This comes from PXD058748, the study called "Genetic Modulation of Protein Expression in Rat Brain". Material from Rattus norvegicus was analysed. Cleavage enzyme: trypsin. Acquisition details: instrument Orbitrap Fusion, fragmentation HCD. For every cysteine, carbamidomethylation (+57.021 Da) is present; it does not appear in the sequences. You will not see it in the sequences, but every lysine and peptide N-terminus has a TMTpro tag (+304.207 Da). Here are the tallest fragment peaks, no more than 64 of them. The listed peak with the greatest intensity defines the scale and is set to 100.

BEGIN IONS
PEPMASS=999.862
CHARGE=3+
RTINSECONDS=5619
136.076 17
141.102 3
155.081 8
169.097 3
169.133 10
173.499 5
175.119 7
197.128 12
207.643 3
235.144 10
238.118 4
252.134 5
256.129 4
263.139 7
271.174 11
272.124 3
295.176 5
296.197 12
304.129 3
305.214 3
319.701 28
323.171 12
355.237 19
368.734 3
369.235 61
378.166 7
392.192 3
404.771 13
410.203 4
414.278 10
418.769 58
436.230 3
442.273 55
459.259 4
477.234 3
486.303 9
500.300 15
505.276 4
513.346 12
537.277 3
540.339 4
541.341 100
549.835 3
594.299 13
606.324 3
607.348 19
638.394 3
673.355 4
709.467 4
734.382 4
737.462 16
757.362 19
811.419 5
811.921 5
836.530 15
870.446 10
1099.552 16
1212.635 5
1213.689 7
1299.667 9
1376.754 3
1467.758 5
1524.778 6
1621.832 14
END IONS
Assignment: HVPVVYVDYPGPASLTQIYGTFNR (0.99)
Mods: only the fixed ones; Monoisotopic mass: 2996.5721 Da; Explained intensity: 90%; Backbone bonds with an ion: 20 of 23; Neutral mass: 2996.564 Da; Residues whose order the peaks leave open: P12-A13, T16-Q17, F22-N23
Matched peaks:
541.341: b2
369.235: b4²⁺
418.769: b5²⁺
442.273: b1
319.701: b3²⁺
757.362: y6
607.348: b8²⁺
136.076: imm Y
1099.552: y9
737.462: b4
836.530: b5
500.300: b6²⁺
1621.832: y15
594.299: y5
513.346: a2
296.197: int. VPV
197.128: int. VP
323.171: int. PGPA
271.174: b2²⁺
414.278: a1
870.446: y7
169.133: int. VP-CO
235.144: int. VY-CO
1299.667: y11
155.081: int. PG
263.139: int. VY
378.166: int. YVD
1213.689: b8
175.119: y1
1524.778: y14
1467.758: y13
811.921: y15²⁺ isotope
252.134: int. PGP
1212.635: y10
811.419: y15²⁺
256.129: int. PAS
673.355: int. PVVYVD
709.467: a4
734.382: y13²⁺
459.259: int. PVVY
238.118: int. PAS-H2O
410.203: int. PGPAS
549.835: b7²⁺
436.230: y3
638.394: b3
169.097: int. PA
305.214: cleaved tag
1376.754: b9
141.102: int. PA-CO
477.234: int. VYVD
537.277: y4